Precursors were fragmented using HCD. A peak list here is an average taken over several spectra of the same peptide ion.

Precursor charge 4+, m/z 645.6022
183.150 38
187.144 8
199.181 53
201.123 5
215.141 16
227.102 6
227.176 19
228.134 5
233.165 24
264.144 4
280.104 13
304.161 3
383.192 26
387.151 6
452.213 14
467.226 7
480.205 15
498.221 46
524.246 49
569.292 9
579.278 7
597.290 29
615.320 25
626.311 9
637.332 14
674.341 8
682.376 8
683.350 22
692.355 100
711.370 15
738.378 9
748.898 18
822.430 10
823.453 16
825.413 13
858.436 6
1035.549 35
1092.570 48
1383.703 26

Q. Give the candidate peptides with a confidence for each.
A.
1. LLPLGDDVIFIPGHGPLSTLGYER - very high, 99%

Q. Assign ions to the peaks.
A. int TL-CO 187.144, a(2) 199.181, int LS 201.123, int TL 215.141, b(2) 227.176, y(2) 304.161, int PLGD 383.192, int GDDV 387.151, y(3) 467.226, int PLGDD 498.221, y(4) 524.246, int PLGDDV 597.290, y(11) 2+ 615.320, y(5) 637.332, y(13)-H2O 2+ 683.350, y(13) 2+ 692.355, y(6) 738.378, y(14) 2+ 748.898, y(15) 2+ 822.430, b(8) 823.453, y(7) 825.413, y(9) 1035.549, y(10) 1092.570, y(13) 1383.703

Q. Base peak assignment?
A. The peak at m/z 692.355 is the ion y(13) 2+, which here means the last 13 residues (PGHGPLSTLGYER), charge 2+.

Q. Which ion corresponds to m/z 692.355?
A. The ion at m/z 692.355 is y(13) 2+, corresponding to the last 13 residues (PGHGPLSTLGYER), charge 2+.

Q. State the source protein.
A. Hydroxyacylglutathione hydrolase GloC (gloC, P75849), residues 179 to 202.